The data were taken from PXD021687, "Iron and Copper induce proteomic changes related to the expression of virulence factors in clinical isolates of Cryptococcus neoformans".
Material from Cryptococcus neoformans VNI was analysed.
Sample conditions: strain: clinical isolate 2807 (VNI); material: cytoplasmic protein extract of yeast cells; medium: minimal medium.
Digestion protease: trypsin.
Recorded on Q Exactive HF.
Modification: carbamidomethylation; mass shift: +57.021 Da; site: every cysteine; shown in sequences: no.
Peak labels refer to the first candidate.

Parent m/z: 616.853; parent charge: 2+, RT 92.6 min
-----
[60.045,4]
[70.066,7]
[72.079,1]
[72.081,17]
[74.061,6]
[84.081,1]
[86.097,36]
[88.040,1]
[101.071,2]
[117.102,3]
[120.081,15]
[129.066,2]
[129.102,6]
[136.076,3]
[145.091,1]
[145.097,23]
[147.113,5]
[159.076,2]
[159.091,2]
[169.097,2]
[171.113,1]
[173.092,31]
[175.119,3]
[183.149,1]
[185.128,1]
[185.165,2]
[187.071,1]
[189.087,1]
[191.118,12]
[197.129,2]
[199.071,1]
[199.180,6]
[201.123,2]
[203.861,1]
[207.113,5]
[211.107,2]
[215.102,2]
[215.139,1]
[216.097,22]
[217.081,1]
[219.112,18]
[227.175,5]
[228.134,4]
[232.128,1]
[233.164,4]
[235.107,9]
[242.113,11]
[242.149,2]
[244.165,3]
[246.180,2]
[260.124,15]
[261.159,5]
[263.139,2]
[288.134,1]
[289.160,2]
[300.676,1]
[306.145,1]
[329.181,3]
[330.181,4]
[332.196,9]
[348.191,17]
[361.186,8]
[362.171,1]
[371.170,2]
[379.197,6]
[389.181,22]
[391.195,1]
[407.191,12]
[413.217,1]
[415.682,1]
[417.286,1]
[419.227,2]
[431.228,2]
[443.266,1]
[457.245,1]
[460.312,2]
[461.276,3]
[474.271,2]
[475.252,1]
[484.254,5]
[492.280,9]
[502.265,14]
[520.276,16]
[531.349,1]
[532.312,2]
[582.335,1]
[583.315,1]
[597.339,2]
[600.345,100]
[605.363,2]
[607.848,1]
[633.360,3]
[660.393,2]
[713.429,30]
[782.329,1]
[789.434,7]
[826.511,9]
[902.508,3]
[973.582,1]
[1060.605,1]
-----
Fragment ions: 175.119 -> y1, 289.160 -> y2, 600.345 -> y5, 300.676 -> y5²⁺, 713.429 -> y6, 826.511 -> y7, 973.582 -> y8, 1060.605 -> y9, 173.092 -> b2, 260.124 -> b3, 407.191 -> b4, 520.276 -> b5, 633.360 -> b6, 582.335 -> y5-H2O, 583.315 -> y5-NH3, 242.113 -> b3-H2O, 389.181 -> b4-H2O, 502.265 -> b5-H2O, 74.061 -> a1, 145.097 -> a2, 232.128 -> a3, 379.197 -> a4, 492.280 -> a5, 605.363 -> a6, 607.848 -> precursor-H2O²⁺, 159.076 -> internal AS, 197.129 -> internal TL-H2O, 199.180 -> internal II-CO, 207.113 -> internal SF-CO, 215.139 -> internal TL, 227.175 -> internal II, 228.134 -> internal LN, 233.164 -> internal FI-CO, 235.107 -> internal SF, 261.159 -> internal FI, 288.134 -> internal ASF-H2O, 306.145 -> internal ASF, 329.181 -> internal TLN, 330.181 -> internal SFI-H2O, 348.191 -> internal SFI, 419.227 -> internal ASFI, 461.276 -> internal SFII, 60.045 -> immonium S, 70.066 -> immonium P, 86.097 -> immonium L/I, 120.081 -> immonium F
Hits:
1) TASFIIPTLNR, 99%
Mods: none; Intensity explained: 72%; Backbone bonds with an ion: 7 of 10; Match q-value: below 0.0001; From protein: ATP-dependent RNA helicase VAD1 (VAD1, Q58Z64); Residues: 87-97; Observed mass: 1231.691 Da
Likely also present: AFLIEEATIVK, 2+, precursor 617.36. Ions: 147.113 -> y1, 219.112 -> b2, 246.180 -> y2, 332.196 -> b3, 460.312 -> y4, 531.349 -> y5, 660.393 -> y6, 789.434 -> y7